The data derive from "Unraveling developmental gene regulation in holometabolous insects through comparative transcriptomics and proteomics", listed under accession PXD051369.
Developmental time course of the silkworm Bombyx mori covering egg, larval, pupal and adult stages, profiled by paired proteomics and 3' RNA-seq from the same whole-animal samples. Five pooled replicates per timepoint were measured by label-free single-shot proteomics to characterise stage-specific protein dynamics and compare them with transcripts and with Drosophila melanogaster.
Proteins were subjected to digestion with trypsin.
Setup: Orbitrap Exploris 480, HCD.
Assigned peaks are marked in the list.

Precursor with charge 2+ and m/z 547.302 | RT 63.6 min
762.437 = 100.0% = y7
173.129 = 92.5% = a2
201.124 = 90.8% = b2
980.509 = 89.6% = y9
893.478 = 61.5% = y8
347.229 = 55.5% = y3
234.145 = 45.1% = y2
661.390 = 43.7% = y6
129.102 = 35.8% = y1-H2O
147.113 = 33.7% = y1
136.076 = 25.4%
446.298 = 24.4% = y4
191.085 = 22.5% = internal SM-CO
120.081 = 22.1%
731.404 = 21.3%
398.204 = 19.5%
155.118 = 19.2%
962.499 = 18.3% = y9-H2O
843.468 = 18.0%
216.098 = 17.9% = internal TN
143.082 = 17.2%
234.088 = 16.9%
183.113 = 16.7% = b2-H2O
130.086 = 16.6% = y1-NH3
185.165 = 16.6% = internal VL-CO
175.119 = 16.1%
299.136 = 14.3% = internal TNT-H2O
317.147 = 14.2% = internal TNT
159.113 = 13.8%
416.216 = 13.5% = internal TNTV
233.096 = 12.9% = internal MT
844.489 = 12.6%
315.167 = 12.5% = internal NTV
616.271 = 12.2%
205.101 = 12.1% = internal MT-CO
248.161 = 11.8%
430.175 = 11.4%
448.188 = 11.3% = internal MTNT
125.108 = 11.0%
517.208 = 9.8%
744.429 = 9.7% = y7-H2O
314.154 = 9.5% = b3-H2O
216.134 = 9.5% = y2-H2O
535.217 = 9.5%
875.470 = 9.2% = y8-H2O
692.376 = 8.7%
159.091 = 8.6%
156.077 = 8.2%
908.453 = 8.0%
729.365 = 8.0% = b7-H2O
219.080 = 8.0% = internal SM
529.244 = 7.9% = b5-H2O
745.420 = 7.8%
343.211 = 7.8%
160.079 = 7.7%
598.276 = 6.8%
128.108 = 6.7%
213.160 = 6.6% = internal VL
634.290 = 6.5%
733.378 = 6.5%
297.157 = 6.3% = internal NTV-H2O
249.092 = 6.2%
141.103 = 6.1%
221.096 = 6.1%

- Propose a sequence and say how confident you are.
  LSMTNTVLSK [firm, 99%]

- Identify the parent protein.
  Bifunctional glutamate/proline--tRNA ligase (A0A8R2HP68), residues 432 to 441; it is shared, with other genes numbering 1.